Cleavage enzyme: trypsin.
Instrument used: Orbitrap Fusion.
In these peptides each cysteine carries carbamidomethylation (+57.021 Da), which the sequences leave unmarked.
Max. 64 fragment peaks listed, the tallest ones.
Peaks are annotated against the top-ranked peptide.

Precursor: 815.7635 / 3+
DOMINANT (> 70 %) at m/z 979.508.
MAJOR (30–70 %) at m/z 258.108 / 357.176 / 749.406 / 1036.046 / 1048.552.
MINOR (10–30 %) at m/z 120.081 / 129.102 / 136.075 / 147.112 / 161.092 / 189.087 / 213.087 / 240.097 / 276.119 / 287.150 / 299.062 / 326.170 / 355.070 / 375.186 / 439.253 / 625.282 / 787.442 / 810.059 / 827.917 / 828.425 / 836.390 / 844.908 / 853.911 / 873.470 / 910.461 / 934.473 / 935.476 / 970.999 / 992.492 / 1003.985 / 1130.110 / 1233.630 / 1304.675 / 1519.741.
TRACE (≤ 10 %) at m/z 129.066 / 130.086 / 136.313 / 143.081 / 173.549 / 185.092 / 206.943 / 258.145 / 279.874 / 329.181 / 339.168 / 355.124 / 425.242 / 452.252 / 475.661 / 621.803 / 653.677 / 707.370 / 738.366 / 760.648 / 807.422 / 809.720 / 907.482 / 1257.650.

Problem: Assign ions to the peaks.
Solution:
147.112 → y1
749.406 → y6
1048.552 → y9
1233.630 → y11
1304.675 → y12
1519.741 → y14
873.470 → y16^2+
979.508 → y18^2+
1036.046 → y19^2+
189.087 → b2
276.119 → b3
375.186 → b4
129.102 → y1-H2O
130.086 → y1-NH3
934.473 → y8-NH3
970.999 → y18-NH3^2+
258.108 → b3-H2O
357.176 → b4-H2O
161.092 → a2
129.066 → int. AG
185.092 → int. PD-CO
213.087 → int. PD
326.170 → int. LPD
329.181 → int. LSQ
425.242 → int. VLPD
439.253 → int. LPDL

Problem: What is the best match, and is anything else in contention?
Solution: {"TSSVLPDLLSQAGQPTTPPRHDK": "99%"}

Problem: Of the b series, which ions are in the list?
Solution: b2, b3 and b4.